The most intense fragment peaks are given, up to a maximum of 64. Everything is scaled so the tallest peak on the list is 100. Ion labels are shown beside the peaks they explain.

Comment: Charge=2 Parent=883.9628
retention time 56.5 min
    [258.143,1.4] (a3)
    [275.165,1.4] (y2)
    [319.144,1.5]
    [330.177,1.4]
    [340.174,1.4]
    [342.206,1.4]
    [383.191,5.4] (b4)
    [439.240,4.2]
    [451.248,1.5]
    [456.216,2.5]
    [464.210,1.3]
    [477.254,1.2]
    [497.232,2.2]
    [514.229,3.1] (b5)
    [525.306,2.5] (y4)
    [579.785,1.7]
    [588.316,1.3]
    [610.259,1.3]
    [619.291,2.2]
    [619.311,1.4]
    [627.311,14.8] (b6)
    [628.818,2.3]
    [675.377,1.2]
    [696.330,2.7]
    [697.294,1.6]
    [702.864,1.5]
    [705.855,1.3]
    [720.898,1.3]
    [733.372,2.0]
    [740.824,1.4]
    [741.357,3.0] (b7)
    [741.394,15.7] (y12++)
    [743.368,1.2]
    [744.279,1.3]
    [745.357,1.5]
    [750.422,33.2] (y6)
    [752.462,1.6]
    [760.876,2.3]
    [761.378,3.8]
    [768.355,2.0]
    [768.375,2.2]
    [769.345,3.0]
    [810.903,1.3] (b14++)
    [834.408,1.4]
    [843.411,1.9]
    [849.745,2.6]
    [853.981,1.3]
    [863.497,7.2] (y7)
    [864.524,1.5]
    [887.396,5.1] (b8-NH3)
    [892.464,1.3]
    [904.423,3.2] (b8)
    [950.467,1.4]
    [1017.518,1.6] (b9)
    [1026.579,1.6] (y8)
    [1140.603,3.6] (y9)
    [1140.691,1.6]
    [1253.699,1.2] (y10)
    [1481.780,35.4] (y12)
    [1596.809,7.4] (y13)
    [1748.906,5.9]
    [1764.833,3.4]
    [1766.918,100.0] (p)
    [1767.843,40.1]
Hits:
- GLDPMLNYIPQHIQK | high, 99%
Elemental formula: C80H127N21O22S | Error: -4.2 ppm | Share of listed intensity explained: 67% | Bond coverage: 11 of 14

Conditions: Cleavage enzyme: trypsin.